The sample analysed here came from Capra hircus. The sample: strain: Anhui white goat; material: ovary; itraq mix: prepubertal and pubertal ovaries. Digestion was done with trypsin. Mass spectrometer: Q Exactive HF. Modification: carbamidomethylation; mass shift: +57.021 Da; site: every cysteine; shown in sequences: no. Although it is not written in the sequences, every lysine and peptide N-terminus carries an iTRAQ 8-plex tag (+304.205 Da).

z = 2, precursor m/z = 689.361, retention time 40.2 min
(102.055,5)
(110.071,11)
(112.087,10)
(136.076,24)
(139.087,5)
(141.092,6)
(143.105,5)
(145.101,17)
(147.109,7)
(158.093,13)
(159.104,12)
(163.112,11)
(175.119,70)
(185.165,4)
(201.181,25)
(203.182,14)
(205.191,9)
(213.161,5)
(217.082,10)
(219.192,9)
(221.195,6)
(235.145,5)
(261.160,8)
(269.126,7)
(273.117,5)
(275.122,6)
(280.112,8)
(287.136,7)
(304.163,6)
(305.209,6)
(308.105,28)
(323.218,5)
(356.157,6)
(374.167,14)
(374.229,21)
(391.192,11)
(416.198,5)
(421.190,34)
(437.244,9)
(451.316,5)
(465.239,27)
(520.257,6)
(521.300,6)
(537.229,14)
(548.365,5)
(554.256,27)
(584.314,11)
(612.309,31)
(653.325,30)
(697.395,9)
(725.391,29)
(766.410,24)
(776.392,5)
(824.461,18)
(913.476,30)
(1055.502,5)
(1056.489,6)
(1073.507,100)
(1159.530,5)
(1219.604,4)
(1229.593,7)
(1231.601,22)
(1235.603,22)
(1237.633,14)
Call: CFLVYSER
Confidence: very high, 99%
Other possibilities: -
Molecular formula: C55[13C]7H96N15[15N]O17S | Calculated monoisotopic mass: 1376.7065 Da | Share of listed intensity explained: 48% | Cleavages seen: 7 of 7 | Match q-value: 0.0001 | Precursor neutral mass: 1376.707 Da
Annotated peaks:
imm. E 102.055
imm. R-NH3 112.087
imm. Y 136.076
y1-NH3 158.093
y1 175.119
int LV-CO 185.165
int LV 213.161
int SE 217.082
int FL 261.160
y2-NH3 287.136
y2 304.163
intact tag 305.209
y3-NH3 374.167
y3 391.192
a1 437.244
b1 465.239
y4-NH3 537.229
y4 554.256
a2 584.314
b2 612.309
y5 653.325
a3 697.395
b3 725.391
y6 766.410
b4 824.461
y7 913.476